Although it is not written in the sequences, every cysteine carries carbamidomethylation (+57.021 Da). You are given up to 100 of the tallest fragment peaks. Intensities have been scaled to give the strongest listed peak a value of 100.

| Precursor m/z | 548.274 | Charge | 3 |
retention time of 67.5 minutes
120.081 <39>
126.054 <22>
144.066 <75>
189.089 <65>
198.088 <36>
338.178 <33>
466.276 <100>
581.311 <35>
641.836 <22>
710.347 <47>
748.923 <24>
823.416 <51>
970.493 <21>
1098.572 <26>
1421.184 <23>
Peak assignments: 466.276 = y3; 581.311 = y4; 710.347 = y5; 823.416 = y6; 970.493 = y7; 1098.572 = y8; 189.089 = a2; 120.081 = F immonium
Best match: DTNTLQFIEDYRK
Confidence: 99%
Modifications: none
Monoisotopic mass: 1641.7999 Da
Cleavages seen: 6 of 12
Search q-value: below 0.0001
Taxon: Streptococcus pneumoniae
Measured neutral mass: 1641.800 Da

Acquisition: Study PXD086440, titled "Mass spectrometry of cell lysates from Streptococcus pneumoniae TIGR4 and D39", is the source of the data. Species in the dataset: Streptococcus pneumoniae TIGR4 and Streptococcus pneumoniae D39. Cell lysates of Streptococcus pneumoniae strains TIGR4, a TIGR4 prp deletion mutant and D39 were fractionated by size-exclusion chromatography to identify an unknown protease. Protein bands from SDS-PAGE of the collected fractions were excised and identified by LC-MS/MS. Proteins were cut into peptides with trypsin. Measurements were performed with Q Exactive HF as the instrument.